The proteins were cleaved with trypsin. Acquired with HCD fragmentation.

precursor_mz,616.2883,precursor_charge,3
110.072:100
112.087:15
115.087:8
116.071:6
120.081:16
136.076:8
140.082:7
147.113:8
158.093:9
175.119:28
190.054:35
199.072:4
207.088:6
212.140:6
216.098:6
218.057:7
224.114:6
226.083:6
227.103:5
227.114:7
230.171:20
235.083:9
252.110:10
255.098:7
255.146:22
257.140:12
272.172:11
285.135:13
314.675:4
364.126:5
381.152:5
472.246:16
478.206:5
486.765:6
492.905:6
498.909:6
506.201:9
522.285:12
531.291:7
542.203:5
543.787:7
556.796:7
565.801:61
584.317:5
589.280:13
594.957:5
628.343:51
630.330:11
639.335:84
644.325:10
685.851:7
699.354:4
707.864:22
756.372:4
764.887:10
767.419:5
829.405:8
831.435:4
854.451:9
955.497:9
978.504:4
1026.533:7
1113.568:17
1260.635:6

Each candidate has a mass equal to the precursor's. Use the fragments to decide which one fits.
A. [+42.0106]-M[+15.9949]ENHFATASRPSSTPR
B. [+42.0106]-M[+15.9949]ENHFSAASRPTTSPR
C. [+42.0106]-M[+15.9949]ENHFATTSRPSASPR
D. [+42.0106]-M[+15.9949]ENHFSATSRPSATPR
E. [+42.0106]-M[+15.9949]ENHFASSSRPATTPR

D, i.e. [+42.0106]-M[+15.9949]ENHFSATSRPSATPR. Count the b and y ions that match: 9 for A, 10 for B, 8 for C, 13 for D and 9 for E.

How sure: 99%
Matched peaks: 110.07 H immonium, 112.09 R-NH3 immonium, 120.08 F immonium, 158.09 y1-NH3, 175.12 y1, 190.05 b1, 224.11 int(NH-CO), 252.11 int(NH), 255.10 b2-CH4SO, 255.15 y2-NH3, 257.14 y5-H2O++, 272.17 y2, 285.14 int(HF), 314.68 y6++, 381.15 int(ENH), 472.25 y13+++, 486.77 y9++, 506.20 b4-CH4SO, 522.29 y10++, 531.29 y5, 556.80 y11-H2O++, 565.80 y11++, 594.96 parent-CH4SO+++, 628.34 y6, 630.33 y12-H2O++, 639.34 y12++, 699.35 y13-NH3++, 707.86 y13++, 756.37 y14-NH3++, 764.89 y14++, 767.42 y7-NH3, 829.41 y15++, 854.45 y8-NH3, 955.50 y9-NH3, 1026.53 y10-NH3, 1113.57 y11-NH3, 1260.64 y12-NH3